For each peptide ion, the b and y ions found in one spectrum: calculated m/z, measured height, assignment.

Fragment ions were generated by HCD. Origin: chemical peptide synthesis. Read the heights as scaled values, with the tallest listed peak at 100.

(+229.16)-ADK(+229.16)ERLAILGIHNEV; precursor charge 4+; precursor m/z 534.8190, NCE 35
118.086 2 y1
301.207 2 b1
353.550 6 b5(3+)
361.172 3 y3
387.250 1 b3(2+)
414.924 2 b7(3+)
416.234 7 b2
451.771 3 b4(2+)
452.619 2 b8(3+)
490.313 4 b9(3+)
498.231 3 y4
509.320 61 b10(3+)
529.822 1 b5(2+)
547.015 100 b11(3+)
592.701 16 b12(3+)
621.882 3 b7(2+)
630.716 6 b13(3+)
678.424 3 b8(2+)
734.966 4 b9(2+)
763.477 82 b10(2+)
820.019 31 b11(2+)

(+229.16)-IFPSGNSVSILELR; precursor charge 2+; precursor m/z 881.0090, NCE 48
175.119 69 y1
288.203 61 y2
343.254 100 b1
417.246 6 y3
490.323 46 b2
530.330 7 y4
643.414 4 y5
674.407 8 b4
730.446 7 y6
731.429 10 b5
829.514 3 y7
845.472 8 b6
916.546 3 y8
932.504 8 b7
1031.572 2 b8
1087.611 3 y10
1118.604 3 b9
1174.643 3 y11
1271.695 5 y12

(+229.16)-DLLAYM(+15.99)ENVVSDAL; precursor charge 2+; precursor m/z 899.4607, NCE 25
203.139 29 y2
405.198 35 y4
458.281 12 b2
504.266 24 y5
571.365 71 b3
642.402 88 b4
805.466 65 b5
952.501 47 b6
1081.544 24 b7
1195.587 47 b8
1294.655 100 b9
1393.724 71 b10

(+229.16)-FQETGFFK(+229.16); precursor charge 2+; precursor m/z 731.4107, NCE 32
376.276 83 y1
377.239 100 b1
505.297 70 b2
523.344 64 y2
634.340 89 b3
670.413 26 y3
727.434 72 y4
735.387 43 b4
792.409 38 b5
828.482 93 y5
939.477 62 b6
957.524 53 y6
1085.583 60 y7
1086.546 66 b7

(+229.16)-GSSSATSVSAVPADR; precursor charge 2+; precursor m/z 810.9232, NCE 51
175.119 100 y1
287.192 21 b1
290.146 7 y2
361.183 3 y3
374.224 18 b2
458.236 26 y4
461.256 23 b3
548.288 48 b4
557.304 4 y5
619.325 41 b5
628.341 2 y6
715.373 3 y7
720.373 29 b6
807.405 27 b7
814.442 1 y8
901.474 2 y9
906.473 6 b8
993.505 5 b9

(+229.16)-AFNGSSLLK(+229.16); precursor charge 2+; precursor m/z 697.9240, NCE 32
301.207 85 b1
376.276 100 y1
448.276 47 b2
489.360 43 y2
562.319 36 b3
602.444 24 y3
619.340 23 b4
706.372 24 b5
776.508 15 y5
793.404 39 b6
833.529 45 y6
906.488 54 b7
947.572 52 y7
1019.572 57 b8
1094.641 63 y8

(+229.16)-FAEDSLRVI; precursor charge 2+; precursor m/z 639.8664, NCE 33
132.102 3 y1
231.170 12 y2
377.239 22 b1
387.271 4 y3
448.276 10 b2
500.355 3 y4
524.785 83 b7(2+)
574.319 23 b8(2+)
577.318 17 b3
587.388 100 y5
692.345 93 b4
702.414 16 y6
779.377 21 b5
831.457 7 y7
892.461 8 b6
902.494 18 y8

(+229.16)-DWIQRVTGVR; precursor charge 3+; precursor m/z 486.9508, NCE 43
175.119 100 y1
274.187 4 y2
331.209 20 y3
344.217 5 y6(2+)
345.197 93 b1
408.246 5 y7(2+)
432.257 39 y4
464.764 17 b5(2+)
514.298 6 b6(2+)
531.276 57 b2
557.828 43 y9(2+)
564.822 6 b7(2+)
593.333 18 b8(2+)
642.867 4 b9(2+)
644.361 25 b3
772.419 7 b4

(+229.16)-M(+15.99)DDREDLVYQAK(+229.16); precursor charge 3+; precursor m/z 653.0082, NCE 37
288.189 3 y3(2+)
369.721 4 y4(2+)
376.276 53 y1
377.206 3 b1
382.184 3 b4(2+)
446.705 1 b5(2+)
447.313 88 y2
492.233 13 b2
504.219 47 b6(2+)
560.761 9 b7(2+)
575.371 61 y3
607.260 5 b3
610.295 9 b8(2+)
675.883 52 y9(2+)
691.827 5 b9(2+)
733.396 100 y10(2+)
738.435 91 y4
755.856 5 b10(2+)
790.910 35 y11(2+)
837.503 26 y5
950.587 55 y6
1007.430 1 b6
1065.614 5 y7
1194.657 6 y8
1219.583 1 b8
1581.742 4 b11

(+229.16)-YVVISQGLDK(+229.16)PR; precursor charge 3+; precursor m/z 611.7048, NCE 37
175.119 31 y1
272.172 33 y2
315.218 100 y3(2+)
372.732 7 y4(2+)
393.234 38 b1
429.274 2 y5(2+)
457.785 7 y6(2+)
492.302 54 b2
521.814 5 y7(2+)
565.330 17 y8(2+)
591.370 90 b3
621.872 12 y9(2+)
629.430 28 y3
671.406 20 y10(2+)
704.454 37 b4
720.940 20 y11(2+)
744.457 8 y4
781.471 15 b10(2+)
791.486 16 b5
857.541 4 y5
914.562 18 y6
919.545 5 b6
976.567 12 b7
1042.621 7 y7
1089.651 3 b8
1129.653 27 y8
1204.677 20 b9
1242.737 13 y9
1341.805 6 y10

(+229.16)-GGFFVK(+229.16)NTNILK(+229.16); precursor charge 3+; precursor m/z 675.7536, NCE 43
287.192 19 b1
344.213 28 b2
376.276 100 y1
489.360 60 y2
491.282 52 b3
547.842 15 b6(2+)
602.444 19 y3
604.863 17 b7(2+)
638.350 57 b4
644.921 9 y7(2+)
655.387 14 b8(2+)
694.456 5 y8(2+)
712.409 51 b9(2+)
716.487 15 y4
737.418 33 b5
767.990 3 y9(2+)
768.951 9 b10(2+)
817.534 11 y5
825.493 3 b11(2+)
870.035 2 y11(2+)
931.577 13 y6
1288.835 2 y7
1423.810 2 b9

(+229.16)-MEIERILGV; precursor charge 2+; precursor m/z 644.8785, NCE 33
118.086 5 y1
175.108 29 y2
288.192 21 y3
361.211 50 b1
444.744 100 b5(2+)
490.253 81 b2
501.286 36 b6(2+)
557.377 44 y5
557.828 67 b7(2+)
586.339 46 b8(2+)
603.337 62 b3
686.420 12 y6
732.380 52 b4
799.504 43 y7
928.546 54 y8

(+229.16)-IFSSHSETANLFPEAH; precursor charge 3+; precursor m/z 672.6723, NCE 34
156.077 100 y1
227.114 38 y2
343.254 19 b1
401.226 27 b5(2+)
444.742 16 b6(2+)
453.209 61 y4
509.264 16 b7(2+)
559.788 20 b8(2+)
577.355 12 b3
595.306 15 b9(2+)
600.278 14 y5
652.328 39 b10(2+)
664.387 40 b4
708.870 21 b11(2+)
801.446 9 b5
827.405 8 y7
1189.605 9 b9